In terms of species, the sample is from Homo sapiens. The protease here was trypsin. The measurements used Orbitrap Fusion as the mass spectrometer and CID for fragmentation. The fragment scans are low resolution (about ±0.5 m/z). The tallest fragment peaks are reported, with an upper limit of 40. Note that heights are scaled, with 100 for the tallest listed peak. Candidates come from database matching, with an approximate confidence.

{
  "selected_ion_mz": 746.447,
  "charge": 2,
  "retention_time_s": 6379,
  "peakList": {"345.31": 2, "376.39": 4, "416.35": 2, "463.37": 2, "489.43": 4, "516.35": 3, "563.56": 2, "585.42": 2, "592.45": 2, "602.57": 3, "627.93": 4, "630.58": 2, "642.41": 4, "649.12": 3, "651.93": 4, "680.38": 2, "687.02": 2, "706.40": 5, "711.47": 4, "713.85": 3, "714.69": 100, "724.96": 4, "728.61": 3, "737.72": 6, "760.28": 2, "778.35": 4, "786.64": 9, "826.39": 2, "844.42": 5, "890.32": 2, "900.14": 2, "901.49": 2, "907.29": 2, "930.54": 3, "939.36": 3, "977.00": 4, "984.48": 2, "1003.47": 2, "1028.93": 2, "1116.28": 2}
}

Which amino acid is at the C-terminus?
Lysine, K.

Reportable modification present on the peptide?
Yep: a TMT 6/10/11-plex tag on the N-terminus, oxidation on M3 and a TMT 6/10/11-plex tag on K9.

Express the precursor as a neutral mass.
Taking the proton mass 1.00728 off the m/z and then multiplying by 2 gives 1490.879 Da.

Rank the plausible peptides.
(tmt)-DVM(ox)DALILK(tmt)
Certainty: 0.99

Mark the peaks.
376.39 is y1, 489.43 is y2, 602.57 is y3, 706.40 is b4, 737.72 is prec-H2O 2+, 786.64 is y5, 890.32 is b6, 1003.47 is b7

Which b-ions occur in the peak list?
b4, b6 and b7.

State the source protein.
Leucine-rich repeat-containing protein 47 (LRRC47, Q8N1G4), residues 494 to 502.

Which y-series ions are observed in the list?
y1, y2, y3 and y5.